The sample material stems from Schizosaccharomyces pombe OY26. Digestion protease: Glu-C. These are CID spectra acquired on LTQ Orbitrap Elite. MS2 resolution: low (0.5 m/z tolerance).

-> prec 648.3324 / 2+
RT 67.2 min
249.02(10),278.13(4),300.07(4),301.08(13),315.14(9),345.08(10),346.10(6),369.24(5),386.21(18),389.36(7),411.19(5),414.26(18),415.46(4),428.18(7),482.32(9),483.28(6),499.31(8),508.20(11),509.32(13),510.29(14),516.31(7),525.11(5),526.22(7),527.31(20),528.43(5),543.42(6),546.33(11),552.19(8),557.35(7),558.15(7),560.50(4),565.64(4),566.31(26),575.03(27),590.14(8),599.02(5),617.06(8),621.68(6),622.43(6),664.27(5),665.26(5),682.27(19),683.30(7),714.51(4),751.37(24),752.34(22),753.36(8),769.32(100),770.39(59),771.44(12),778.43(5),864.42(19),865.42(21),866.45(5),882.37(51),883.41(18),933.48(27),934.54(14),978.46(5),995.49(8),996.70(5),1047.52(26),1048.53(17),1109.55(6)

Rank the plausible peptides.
{"VSNLLSRYNTE": "secure, 99%"}

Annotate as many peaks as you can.
- 249.02: y2
- 301.08: b3
- 345.08: y3-H2O
- 386.21: a4
- 414.26: b4
- 499.31: a5
- 508.20: y4-H2O
- 509.32: b5-H2O
- 510.29: b5-NH3
- 526.22: y4
- 527.31: b5
- 528.43: b5 M+1
- 664.27: y5-H2O
- 682.27: y5
- 683.30: y5 M+1
- 751.37: y6-H2O
- 769.32: y6
- 864.42: y7-H2O
- 865.42: y7-NH3
- 866.45: y7-NH3 M+1
- 882.37: y7
- 883.41: y7 M+1
- 933.48: b8
- 934.54: b8 M+1
- 978.46: y8-NH3
- 995.49: y8
- 1047.52: b9
- 1048.53: b9 M+1
- 1109.55: y9

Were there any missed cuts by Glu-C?
Missed sites: 0.

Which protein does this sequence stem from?
Endocytosis protein end4 (end4, Q9P6L5), residues 593 to 603.

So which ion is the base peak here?
m/z 769.32 represents y6, namely the last 6 residues (SRYNTE), charge 1+.